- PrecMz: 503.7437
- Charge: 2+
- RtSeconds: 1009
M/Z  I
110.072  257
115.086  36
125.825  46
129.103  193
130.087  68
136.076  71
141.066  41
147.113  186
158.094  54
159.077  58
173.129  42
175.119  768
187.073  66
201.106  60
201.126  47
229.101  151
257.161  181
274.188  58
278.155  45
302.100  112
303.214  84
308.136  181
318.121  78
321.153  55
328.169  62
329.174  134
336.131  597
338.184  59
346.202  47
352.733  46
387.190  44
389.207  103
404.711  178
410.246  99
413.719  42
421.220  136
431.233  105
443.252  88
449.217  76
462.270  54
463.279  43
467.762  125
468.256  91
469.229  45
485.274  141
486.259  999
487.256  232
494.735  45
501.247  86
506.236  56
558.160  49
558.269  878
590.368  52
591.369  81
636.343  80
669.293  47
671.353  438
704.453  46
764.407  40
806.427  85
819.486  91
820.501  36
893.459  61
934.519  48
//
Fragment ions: 175.12 (y(1) +R); 338.18 (y(2) +Y); 501.25 (y(3) +Y); 558.27 (y(4) +G); 671.35 (y(5) +L); 404.71 (y(6)^2 +H); 336.13 (b(3) +(pyro)-QSH); 449.22 (b(4) +L); 506.24 (b(5) +G); 158.09 (y(1)-NH3); 318.12 (b(3)-H2O); 308.14 (a(3)); 421.22 (a(4)); 494.74 (p-H2O^2); 110.07 (imm H); 136.08 (imm Y)
Proposed peptide: (pyro)-QSHLGYYR, 99%
Calculated mass: 1005.4668 Da
Precursor error: +6.0 ppm
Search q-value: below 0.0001
Residues the ladder does not order: Q1-S2

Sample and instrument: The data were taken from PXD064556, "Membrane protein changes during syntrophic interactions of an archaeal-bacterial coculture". Organisms in this study: Nitratidesulfovibrio vulgaris str. Hildenborough and Methanococcus maripaludis S2. The sample: material: whole cells; medium: CCMA medium, anaerobic, 37 °C; time: stationary phase. The proteins were cleaved with trypsin. Spectra were recorded on Orbitrap Exploris 480 using HCD fragmentation.